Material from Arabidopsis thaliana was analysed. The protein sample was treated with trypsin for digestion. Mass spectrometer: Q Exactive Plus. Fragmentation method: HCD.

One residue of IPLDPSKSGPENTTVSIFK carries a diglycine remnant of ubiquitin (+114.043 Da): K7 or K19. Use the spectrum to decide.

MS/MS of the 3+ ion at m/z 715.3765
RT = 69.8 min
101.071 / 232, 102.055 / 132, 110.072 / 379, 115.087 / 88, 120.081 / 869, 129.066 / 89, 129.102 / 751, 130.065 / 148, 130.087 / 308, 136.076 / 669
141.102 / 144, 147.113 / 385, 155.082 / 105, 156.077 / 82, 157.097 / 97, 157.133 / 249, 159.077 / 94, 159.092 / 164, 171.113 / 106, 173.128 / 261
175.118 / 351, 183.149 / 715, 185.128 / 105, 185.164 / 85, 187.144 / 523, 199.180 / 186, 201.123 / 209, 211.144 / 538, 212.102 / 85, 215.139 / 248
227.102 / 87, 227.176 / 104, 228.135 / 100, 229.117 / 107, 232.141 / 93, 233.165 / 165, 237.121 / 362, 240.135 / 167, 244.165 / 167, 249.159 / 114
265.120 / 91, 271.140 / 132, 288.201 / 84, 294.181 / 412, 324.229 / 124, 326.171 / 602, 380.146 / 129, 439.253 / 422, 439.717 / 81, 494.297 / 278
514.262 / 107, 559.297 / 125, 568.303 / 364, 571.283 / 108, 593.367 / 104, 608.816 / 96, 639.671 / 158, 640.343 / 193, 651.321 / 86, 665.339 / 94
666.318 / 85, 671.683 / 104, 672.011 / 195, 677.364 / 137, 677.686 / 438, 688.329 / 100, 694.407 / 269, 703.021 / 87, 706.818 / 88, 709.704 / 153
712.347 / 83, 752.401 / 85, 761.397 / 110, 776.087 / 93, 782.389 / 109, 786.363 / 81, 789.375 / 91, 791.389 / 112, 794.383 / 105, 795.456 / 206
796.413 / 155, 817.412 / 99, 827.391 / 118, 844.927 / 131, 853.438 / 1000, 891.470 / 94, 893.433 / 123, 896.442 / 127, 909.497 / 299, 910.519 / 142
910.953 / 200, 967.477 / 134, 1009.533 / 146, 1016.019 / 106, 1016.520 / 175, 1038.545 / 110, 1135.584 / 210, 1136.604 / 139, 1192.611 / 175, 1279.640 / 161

Fits K7, not K19: y1 at 147.113, y2 at 294.181 and y10^2 at 568.303. The position is K7, as in IPLDPSK(gg)SGPENTTVSIFK.

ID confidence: 99%
Labelled peaks:
147.113: y1
294.181: y2
494.297: y4
593.367: y5
694.407: y6
795.456: y7
909.497: y8
1038.545: y9
1135.584: y10
568.303: y10^2
1192.611: y11
1279.640: y12
761.397: y13^2
853.438: y15^2
910.953: y16^2
1016.019: y18^2
677.686: y18^3
211.144: b2
324.229: b3
439.253: b4
1009.533: b9
129.102: y1-H2O
130.087: y1-NH3
559.297: y10-H2O^2
752.401: y13-H2O^2
844.927: y15-NH3^2
817.412: b15-NH3^2
183.149: a2
709.704: prec-NH3^3
155.082: GP internal
173.128: TV-CO internal
201.123: TV internal
227.102: PE internal
229.117: LD internal
326.171: PLD internal
514.262: PSK(gg)S internal
571.283: PSK(gg)SG internal
102.055: imm E
120.081: imm F
1016.520: y18^2 M+1